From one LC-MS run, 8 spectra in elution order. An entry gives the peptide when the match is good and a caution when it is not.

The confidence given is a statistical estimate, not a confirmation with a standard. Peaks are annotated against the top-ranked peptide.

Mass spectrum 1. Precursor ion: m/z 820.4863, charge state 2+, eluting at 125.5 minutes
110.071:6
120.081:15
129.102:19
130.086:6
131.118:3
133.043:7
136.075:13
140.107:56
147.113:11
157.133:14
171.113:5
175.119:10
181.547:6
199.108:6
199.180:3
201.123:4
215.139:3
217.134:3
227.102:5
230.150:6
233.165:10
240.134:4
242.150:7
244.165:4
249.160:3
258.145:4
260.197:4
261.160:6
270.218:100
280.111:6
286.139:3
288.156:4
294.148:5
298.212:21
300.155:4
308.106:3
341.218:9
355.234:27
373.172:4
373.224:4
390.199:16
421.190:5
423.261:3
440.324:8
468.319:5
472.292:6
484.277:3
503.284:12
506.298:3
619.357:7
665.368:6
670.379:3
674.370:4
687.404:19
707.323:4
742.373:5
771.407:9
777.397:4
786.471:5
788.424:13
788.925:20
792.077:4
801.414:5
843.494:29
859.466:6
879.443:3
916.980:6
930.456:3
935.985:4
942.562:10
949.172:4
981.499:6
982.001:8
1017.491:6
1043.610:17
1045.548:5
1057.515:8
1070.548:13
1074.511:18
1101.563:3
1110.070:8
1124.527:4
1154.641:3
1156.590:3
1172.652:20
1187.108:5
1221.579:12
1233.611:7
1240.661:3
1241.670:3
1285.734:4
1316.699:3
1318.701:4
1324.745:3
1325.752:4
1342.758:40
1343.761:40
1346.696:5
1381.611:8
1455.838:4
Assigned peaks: 147.113 = y1, 390.199 = y3, 503.284 = y4, 687.404 = y5, 786.471 = y6, 843.494 = y7, 942.562 = y8, 1043.610 = y9, 1172.652 = y10, 1285.734 = y11, 1342.758 = y12, 1455.838 = y13, 298.212 = b2, 355.234 = b3, 468.319 = b4, 129.102 = y1-H2O, 130.086 = y1-NH3, 258.145 = y2-H2O, 373.172 = y3-NH3, 670.379 = y5-NH3, 1154.641 = y10-H2O, 1324.745 = y12-H2O, 157.133 = a1, 270.218 = a2, 440.324 = a4, 171.113 = internal-IG, 201.123 = internal-TV, 300.155 = internal-GLE, 341.218 = internal-GVK[Propionyl], 1325.752 = y12-H2O 13C, 1343.761 = y12 13C
Likeliest peptide: K[Propionyl]IGLETVGVK[Propionyl]INEK - good
Mods: propionylation on K1 and propionylation on K10
Cleavages seen: 12 of 13
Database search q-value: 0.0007
Observed mass: 1638.958 Da

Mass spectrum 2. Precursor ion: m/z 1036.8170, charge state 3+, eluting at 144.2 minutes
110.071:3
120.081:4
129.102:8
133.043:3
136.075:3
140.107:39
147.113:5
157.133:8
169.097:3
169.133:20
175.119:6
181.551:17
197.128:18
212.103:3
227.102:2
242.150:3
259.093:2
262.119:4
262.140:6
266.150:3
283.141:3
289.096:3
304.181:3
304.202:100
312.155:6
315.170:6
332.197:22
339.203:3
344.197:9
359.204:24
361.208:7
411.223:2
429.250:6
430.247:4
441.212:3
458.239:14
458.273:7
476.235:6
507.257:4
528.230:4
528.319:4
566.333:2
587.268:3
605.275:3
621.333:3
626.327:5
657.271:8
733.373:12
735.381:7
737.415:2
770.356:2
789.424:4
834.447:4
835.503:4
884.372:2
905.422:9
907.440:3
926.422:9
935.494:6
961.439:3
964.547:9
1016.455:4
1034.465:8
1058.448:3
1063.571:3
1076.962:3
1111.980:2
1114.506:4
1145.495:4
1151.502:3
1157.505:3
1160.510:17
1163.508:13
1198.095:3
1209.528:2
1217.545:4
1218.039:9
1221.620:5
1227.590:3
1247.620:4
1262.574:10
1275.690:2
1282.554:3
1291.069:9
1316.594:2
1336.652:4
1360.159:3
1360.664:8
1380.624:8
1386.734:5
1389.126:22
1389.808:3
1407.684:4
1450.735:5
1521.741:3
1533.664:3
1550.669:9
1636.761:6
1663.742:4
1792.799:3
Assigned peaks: 147.113 = y1, 262.140 = y2, 361.208 = y3, 476.235 = y4, 605.275 = y5, 733.373 = y6, 905.422 = y8, 1034.465 = y9, 1163.508 = y10, 1262.574 = y11, 1550.669 = y13, 1663.742 = y14, 1792.799 = y15, 1111.980 = y19^2+, 1160.510 = y20^2+, 1217.545 = y21^2+, 1291.069 = y22^2+, 1389.126 = y24^2+, 926.422 = y24^3+, 332.197 = b2, 429.250 = b3, 528.319 = b4, 789.424 = b6, 129.102 = y1-H2O, 587.268 = y5-H2O, 1016.455 = y9-H2O, 1145.495 = y10-H2O, 1151.502 = y20-H2O^2+, 1282.554 = y22-NH3^2+, 1380.624 = y24-NH3^2+, 315.170 = b2-NH3, 157.133 = a1, 304.202 = a2, 169.097 = internal-PA, 169.133 = internal-PV-CO, 197.128 = internal-PV, 212.103 = internal-NP, 259.093 = internal-EE, 262.119 = internal-FN, 283.141 = internal-NPA, 289.096 = internal-C[Carbamidomethyl]Q, 344.197 = internal-FPV, 458.239 = internal-PVFN, 528.230 = internal-PATEE, 626.327 = internal-PVFNPA, 657.271 = internal-PATEEE, 120.081 = Imm-F, 133.043 = Imm-C(cam), 1218.039 = y21^2+ 13C
Likeliest peptide: K[Propionyl]FPVFNPATEEELC[Carbamidomethyl]QVEEGDKEDVDK - good
Mods: propionylation on K1 and carbamidomethylation on C14
Cleavages seen: 19 of 25
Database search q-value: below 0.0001
Observed mass: 3107.429 Da

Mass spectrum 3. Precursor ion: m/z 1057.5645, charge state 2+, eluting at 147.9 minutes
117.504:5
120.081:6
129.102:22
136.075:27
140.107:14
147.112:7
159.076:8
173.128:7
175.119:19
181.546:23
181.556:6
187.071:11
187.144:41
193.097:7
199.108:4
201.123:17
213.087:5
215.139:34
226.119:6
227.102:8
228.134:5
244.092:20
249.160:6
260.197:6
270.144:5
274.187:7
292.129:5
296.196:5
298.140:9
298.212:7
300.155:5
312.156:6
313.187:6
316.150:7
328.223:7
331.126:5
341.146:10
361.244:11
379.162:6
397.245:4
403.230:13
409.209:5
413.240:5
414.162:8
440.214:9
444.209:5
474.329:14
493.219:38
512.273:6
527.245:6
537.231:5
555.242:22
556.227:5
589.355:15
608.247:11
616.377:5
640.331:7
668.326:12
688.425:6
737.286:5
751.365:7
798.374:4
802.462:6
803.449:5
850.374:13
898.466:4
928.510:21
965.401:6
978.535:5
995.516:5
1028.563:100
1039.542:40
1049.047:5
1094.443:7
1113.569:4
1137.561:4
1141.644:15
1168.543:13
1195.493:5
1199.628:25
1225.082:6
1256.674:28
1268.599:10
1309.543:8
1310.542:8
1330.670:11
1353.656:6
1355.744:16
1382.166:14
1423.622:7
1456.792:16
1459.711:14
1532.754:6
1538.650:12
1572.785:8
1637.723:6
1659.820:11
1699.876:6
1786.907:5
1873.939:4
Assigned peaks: 147.112 = y1, 260.197 = y2, 361.244 = y3, 474.329 = y4, 589.355 = y5, 688.425 = y6, 802.462 = y7, 1028.563 = y9, 1141.644 = y10, 1256.674 = y11, 1355.744 = y12, 1456.792 = y13, 1699.876 = y15, 1786.907 = y16, 215.139 = b2, 328.223 = b3, 129.102 = y1-H2O, 397.245 = b4-H2O, 512.273 = b5-H2O, 640.331 = b6-H2O, 187.144 = a2, 1049.047 = precursor-NH3^2+, 298.140 = internal-LSN[Deamidated]-H2O, 316.150 = internal-LSN[Deamidated], 331.126 = internal-SN[Deamidated]Q, 341.146 = internal-PEN, 440.214 = internal-PENV, 444.209 = internal-LSN[Deamidated]Q, 555.242 = internal-PENVD, 668.326 = internal-PENVDI
Likeliest peptide: TILSN[Deamidated]QTVDIPENVDITLK - good
Mods: deamidation on N5
Cleavages seen: 15 of 18
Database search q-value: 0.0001
Observed mass: 2113.114 Da

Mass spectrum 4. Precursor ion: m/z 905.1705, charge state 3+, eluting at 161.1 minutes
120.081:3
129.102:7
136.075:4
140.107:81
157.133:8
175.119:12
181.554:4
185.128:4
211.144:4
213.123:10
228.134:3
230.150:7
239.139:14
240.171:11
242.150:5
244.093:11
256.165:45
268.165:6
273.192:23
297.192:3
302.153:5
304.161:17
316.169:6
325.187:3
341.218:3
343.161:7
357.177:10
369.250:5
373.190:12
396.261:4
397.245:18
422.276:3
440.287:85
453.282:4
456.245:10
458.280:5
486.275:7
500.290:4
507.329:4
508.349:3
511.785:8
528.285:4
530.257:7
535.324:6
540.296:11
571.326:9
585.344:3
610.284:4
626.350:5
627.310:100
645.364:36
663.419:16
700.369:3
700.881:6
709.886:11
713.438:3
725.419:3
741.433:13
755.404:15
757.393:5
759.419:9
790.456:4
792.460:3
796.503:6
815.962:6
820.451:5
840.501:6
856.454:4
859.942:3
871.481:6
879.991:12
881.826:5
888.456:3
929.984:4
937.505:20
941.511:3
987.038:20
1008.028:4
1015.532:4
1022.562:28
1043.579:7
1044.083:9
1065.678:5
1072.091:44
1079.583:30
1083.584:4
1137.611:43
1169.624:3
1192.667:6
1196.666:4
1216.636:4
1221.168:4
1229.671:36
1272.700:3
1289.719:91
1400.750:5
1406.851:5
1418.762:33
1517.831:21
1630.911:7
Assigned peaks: 175.119 = y1, 304.161 = y2, 530.257 = y4, 627.310 = y5, 755.404 = y6, 1022.562 = y9, 511.785 = y9^2+, 1079.583 = y10, 540.296 = y10^2+, 1192.667 = y11, 1289.719 = y12, 645.364 = y12^2+, 1418.762 = y13, 709.886 = y13^2+, 1517.831 = y14, 759.419 = y14^2+, 1630.911 = y15, 815.962 = y15^2+, 879.991 = y16^2+, 937.505 = y17^2+, 987.038 = y18^2+, 1043.579 = y19^2+, 1072.091 = y20^2+, 1137.611 = y21^2+, 1229.671 = y22^2+, 256.165 = b2, 440.287 = b3, 571.326 = b4, 741.433 = b6, 840.501 = b7, 1083.584 = b9, 1196.666 = b10, 610.284 = y5-NH3, 1272.700 = y12-NH3, 1400.750 = y13-H2O, 700.881 = y13-H2O^2+, 871.481 = y16-NH3^2+, 1221.168 = y22-NH3^2+, 239.139 = b2-NH3, 422.276 = b3-H2O, 713.438 = a6, 211.144 = internal-PL, 242.150 = internal-QL, 244.093 = internal-DQ, 268.165 = internal-PLG, 302.153 = internal-MGL, 316.169 = internal-K[Propionyl]M, 325.187 = internal-LGPG, 341.218 = internal-QLV, 343.161 = internal-VDQ, 357.177 = internal-DQL, 369.250 = internal-K[Propionyl]K[Propionyl], 373.190 = internal-K[Propionyl]MG, 396.261 = internal-PGLK, 456.245 = internal-LVDQ, 486.275 = internal-K[Propionyl]MGL, 500.290 = internal-K[Propionyl]K[Propionyl]M, 535.324 = internal-PLGPGL, 1044.083 = y19^2+ 13C
Likeliest peptide: AK[Propionyl]K[Propionyl]MGLVDQLVEPLGPGLKPPEER - good
Mods: propionylation on K2 and propionylation on K3
Cleavages seen: 19 of 23
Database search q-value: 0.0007
Observed mass: 2712.490 Da

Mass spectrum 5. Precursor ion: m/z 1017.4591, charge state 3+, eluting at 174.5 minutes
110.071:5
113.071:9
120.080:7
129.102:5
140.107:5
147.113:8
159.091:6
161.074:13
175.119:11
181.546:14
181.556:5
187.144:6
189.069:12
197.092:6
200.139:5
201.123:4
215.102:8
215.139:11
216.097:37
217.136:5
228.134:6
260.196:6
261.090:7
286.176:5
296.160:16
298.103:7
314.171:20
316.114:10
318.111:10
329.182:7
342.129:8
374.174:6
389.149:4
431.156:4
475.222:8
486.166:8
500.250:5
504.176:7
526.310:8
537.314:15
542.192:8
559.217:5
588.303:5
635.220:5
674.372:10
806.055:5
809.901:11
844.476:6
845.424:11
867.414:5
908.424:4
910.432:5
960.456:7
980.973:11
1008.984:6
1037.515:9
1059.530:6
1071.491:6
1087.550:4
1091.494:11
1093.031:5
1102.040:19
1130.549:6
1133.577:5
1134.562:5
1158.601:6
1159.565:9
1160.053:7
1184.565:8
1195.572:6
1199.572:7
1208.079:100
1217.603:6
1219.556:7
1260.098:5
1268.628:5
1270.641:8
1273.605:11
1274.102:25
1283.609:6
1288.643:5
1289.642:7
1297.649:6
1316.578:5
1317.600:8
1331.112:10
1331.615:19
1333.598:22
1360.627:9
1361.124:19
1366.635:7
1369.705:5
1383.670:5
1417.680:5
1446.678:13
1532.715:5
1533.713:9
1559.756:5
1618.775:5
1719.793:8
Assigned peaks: 175.119 = y1, 1618.775 = y13, 809.901 = y13^2+, 867.414 = y14^2+, 980.973 = y16^2+, 1037.515 = y17^2+, 1102.040 = y18^2+, 1159.565 = y19^2+, 1208.079 = y20^2+, 1273.605 = y21^2+, 1331.112 = y22^2+, 1366.635 = y23^2+, 189.069 = b2, 318.111 = b3, 389.149 = b4, 504.176 = b5, 635.220 = b6, 1093.031 = y18-H2O^2+, 1199.572 = y20-NH3^2+, 486.166 = b5-H2O, 161.074 = a2, 298.103 = internal-EAD-H2O, 316.114 = internal-EAD, 342.129 = internal-PDE, 1274.102 = y21^2+ 13C, 1331.615 = y22^2+ 13C
Likeliest peptide: GMEADMPDEINIDELLELESEEERSR via the M+1 peak - good
Mods: none
Cleavages seen: 12 of 25
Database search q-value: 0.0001
Observed mass: 3049.355 Da (M+1 peak)

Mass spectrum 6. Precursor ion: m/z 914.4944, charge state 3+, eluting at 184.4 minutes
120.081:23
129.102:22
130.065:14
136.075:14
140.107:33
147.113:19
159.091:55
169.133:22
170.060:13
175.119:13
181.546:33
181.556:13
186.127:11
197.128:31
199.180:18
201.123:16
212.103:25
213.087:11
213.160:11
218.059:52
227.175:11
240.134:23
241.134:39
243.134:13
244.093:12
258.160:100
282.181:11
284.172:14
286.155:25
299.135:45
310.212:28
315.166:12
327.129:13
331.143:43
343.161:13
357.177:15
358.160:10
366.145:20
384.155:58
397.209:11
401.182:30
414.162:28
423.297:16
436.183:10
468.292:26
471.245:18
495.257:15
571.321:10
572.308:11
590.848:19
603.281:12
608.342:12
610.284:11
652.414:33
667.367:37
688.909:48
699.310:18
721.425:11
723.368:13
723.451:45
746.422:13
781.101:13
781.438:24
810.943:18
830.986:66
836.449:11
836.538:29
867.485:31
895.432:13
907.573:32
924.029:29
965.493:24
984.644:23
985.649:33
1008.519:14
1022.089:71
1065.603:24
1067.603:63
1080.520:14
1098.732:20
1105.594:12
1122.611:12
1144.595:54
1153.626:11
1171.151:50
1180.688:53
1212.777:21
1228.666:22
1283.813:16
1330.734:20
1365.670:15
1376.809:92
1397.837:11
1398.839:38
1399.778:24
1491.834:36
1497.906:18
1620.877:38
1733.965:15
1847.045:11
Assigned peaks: 147.113 = y1, 284.172 = y2, 468.292 = y3, 652.414 = y4, 723.451 = y5, 836.538 = y6, 907.573 = y7, 1067.603 = y8, 1180.688 = y9, 590.848 = y9^2+, 1376.809 = y11, 688.909 = y11^2+, 1491.834 = y12, 746.422 = y12^2+, 1620.877 = y13, 810.943 = y13^2+, 1733.965 = y14, 867.485 = y14^2+, 1847.045 = y15, 924.029 = y15^2+, 1022.089 = y17^2+, 1065.603 = y18^2+, 1171.151 = y20^2+, 781.101 = y20^3+, 1228.666 = y21^2+, 286.155 = b2, 401.182 = b3, 699.310 = b6, 895.432 = b8, 1008.519 = b9, 1365.670 = b12, 129.102 = y1-H2O, 258.160 = a2, 169.133 = internal-PV-CO, 197.128 = internal-PV, 199.180 = internal-LL-CO, 212.103 = internal-PN, 213.087 = internal-DP, 213.160 = internal-VL, 227.175 = internal-LL, 243.134 = internal-LE, 299.135 = internal-PNS, 310.212 = internal-PVL, 327.129 = internal-DPN, 358.160 = internal-LED, 414.162 = internal-DPNS, 423.297 = internal-PVLL, 471.245 = internal-LLED, 495.257 = internal-PNSPV, 608.342 = internal-PNSPVL, 667.367 = internal-PVLLED, 159.091 = Imm-W, 781.438 = y20^3+ 13C
Likeliest peptide: WVDPNSPVLLEDPVLC[Carbamidomethyl]ALAK[Propionyl]K[Propionyl]HK - good
Mods: carbamidomethylation on C16, propionylation on K20 and propionylation on K21
Cleavages seen: 18 of 22
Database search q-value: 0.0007
Observed mass: 2740.461 Da

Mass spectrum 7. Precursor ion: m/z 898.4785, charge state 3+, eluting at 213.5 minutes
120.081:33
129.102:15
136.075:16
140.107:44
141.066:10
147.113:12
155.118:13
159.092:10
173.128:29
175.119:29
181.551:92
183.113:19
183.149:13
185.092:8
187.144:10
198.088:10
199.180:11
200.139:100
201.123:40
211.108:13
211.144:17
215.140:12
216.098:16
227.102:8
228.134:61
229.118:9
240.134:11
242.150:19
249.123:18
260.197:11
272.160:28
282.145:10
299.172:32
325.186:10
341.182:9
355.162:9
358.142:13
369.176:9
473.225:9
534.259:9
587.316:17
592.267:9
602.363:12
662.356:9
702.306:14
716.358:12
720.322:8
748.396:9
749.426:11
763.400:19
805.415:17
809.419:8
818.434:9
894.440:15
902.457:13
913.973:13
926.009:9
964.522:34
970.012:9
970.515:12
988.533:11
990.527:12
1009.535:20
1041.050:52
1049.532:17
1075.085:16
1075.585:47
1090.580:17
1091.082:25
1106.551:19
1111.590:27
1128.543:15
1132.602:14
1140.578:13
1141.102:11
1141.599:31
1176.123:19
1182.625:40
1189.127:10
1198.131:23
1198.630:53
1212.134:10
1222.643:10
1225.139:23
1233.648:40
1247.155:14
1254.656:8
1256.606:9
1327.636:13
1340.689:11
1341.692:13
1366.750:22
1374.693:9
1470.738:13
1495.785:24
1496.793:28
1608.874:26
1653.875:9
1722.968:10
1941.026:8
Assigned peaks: 175.119 = y1, 602.363 = y5, 749.426 = y6, 964.522 = y8, 1111.590 = y9, 1182.625 = y10, 1366.750 = y11, 1495.785 = y12, 748.396 = y12^2+, 1608.874 = y13, 926.009 = y15^2+, 990.527 = y16^2+, 1041.050 = y17^2+, 1090.580 = y18^2+, 1141.102 = y19^2+, 1198.131 = y20^2+, 1233.648 = y21^2+, 228.134 = b2, 299.172 = b3, 1198.630 = b11, 1132.602 = y19-NH3^2+, 1189.127 = y20-H2O^2+, 1225.139 = y21-NH3^2+, 211.108 = b2-NH3, 282.145 = b3-NH3, 200.139 = a2, 473.225 = internal-TEEI, 120.081 = Imm-F, 1091.082 = y18^2+ 13C, 1496.793 = y12 13C
Likeliest peptide: NLANTVTEEILEK[Propionyl]AFSQFGKLER - good
Mods: propionylation on K13
Cleavages seen: 16 of 22
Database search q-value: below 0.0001
Observed mass: 2692.414 Da

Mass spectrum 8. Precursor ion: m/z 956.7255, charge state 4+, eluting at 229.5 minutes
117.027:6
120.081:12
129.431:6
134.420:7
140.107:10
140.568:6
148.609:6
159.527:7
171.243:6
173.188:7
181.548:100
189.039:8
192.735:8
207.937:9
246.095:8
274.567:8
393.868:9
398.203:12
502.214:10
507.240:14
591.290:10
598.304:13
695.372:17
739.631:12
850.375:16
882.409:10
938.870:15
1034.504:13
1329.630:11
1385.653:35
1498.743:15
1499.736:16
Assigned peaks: 507.240 = y5, 850.375 = y8, 1034.504 = y9, 591.290 = y10^2+, 1385.653 = y12, 1498.743 = y13, 398.203 = b5, 695.372 = b8-H2O, 120.081 = Imm-F, 1499.736 = y13 13C
Likeliest peptide: TGPAATTLPDGAAAESLVESSEVAVIGFFK[Propionyl]DVESDSAK via the M+1 peak - tentative
Observed mass: 3822.873 Da (M+1 peak)

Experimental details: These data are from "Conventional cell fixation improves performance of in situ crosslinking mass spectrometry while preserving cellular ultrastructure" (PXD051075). Species listed for the study: Escherichia coli and Homo sapiens. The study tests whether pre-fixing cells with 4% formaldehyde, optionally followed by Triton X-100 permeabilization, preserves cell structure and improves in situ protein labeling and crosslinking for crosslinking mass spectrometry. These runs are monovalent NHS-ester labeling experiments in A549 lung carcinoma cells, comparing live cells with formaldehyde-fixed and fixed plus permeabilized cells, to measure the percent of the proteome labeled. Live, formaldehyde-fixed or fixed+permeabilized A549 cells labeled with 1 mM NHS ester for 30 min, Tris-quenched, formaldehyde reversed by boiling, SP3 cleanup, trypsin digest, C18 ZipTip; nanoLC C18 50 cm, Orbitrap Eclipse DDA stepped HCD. Sample details: strain: A549; material: cells; treatment: no fixation; dose: 1 mM labeling reagent; time: 30 min labeling; medium: Ham's F-12K with 10% FBS. Enzyme used for proteolysis: trypsin. Instrument: Orbitrap Eclipse (fragmentation by HCD).